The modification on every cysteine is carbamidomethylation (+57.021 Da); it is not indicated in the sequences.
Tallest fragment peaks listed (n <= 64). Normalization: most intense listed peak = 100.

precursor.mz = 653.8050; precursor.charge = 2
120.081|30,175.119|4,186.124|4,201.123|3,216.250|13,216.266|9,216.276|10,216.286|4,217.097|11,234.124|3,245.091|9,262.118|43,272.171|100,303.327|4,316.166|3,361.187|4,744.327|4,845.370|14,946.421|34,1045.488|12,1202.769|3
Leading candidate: FNVTTNENDPR 0.99
Modified residues: none | Monoisotopic mass: 1305.5949 Da | Mass error: +0.4 ppm | Matched intensity: 81% | Bond coverage: 6 of 10 | From protein: CDP-diacylglycerol--serine O-phosphatidyltransferase (NAMH_0138, B9L7G7) | Location: 114-124 | Measured neutral mass: 1305.595 Da | Order not shown by the fragments: F1-N2, N6-D9
Peak labels: Imm-F at 120.081 | y1 at 175.119 | internal VT at 201.123 | a2 at 234.124 | b2-NH3 at 245.091 | b2 at 262.118 | y2 at 272.171 | b3 at 361.187 | y6 at 744.327 | y7 at 845.370 | y8 at 946.421 | y9 at 1045.488

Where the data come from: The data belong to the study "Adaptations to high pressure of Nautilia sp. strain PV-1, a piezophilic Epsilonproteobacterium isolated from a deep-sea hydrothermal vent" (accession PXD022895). The material is from Nautilia sp. PV-1. Sample conditions: strain: PV-1; material: cells; genome: NZ_CP026530. The protein sample was treated with trypsin for digestion. The mass spectrometer was Q Exactive HF.